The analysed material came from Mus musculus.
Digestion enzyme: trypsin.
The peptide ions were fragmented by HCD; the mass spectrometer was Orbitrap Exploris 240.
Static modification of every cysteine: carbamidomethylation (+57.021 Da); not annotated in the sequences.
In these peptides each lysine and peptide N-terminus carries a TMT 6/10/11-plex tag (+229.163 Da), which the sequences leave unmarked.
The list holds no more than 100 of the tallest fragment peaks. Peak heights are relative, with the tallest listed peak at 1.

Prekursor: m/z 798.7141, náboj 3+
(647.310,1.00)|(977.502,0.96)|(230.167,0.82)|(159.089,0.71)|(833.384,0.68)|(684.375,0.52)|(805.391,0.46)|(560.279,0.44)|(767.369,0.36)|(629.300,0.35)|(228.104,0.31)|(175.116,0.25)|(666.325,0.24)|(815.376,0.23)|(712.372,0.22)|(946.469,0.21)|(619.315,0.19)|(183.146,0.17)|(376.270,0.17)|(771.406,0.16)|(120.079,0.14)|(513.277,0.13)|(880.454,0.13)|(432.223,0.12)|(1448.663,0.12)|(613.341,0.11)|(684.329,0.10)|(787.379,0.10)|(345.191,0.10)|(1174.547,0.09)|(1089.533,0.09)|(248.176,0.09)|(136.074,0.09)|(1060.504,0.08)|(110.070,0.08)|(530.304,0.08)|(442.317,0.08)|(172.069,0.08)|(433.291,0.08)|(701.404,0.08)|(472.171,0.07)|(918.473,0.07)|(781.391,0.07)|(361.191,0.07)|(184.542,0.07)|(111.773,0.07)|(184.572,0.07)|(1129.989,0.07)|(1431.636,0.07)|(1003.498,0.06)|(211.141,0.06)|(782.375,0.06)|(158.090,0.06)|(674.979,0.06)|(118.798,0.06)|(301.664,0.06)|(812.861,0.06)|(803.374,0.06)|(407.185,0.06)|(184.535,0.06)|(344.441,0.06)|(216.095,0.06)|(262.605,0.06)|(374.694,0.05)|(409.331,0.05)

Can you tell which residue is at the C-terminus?
Arginine (R).

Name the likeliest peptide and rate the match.
1. DSQSWIGGNNEPLTGFTWR (99%)

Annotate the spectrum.
F immonium (120.079), y1-NH3 (158.090), W immonium (159.089), int GN (172.069), y1 (175.116), int PL-CO (183.146), int PL (211.141), int SQ (216.095), cleaved tag (230.167), b1 (345.191), y2 (361.191), int TGFT (407.185), b2 (432.223), b3 (560.279), a4 (619.315), b4-H2O (629.300), b4 (647.310), y5 (666.325), y6 (767.369), a5 (805.391), b5-H2O (815.376), b5 (833.384), y7 (880.454), a6 (918.473), b6 (946.469), y8 (977.502), b7 (1003.498), b8 (1060.504), b9 (1174.547), y13-NH3 (1431.636), y13 (1448.663)

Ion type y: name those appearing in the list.
y1, y2, y5, y6, y7, y8 and y13.

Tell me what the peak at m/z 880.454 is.
m/z 880.454: y7, the last 7 residues (LTGFTWR), charge 1+.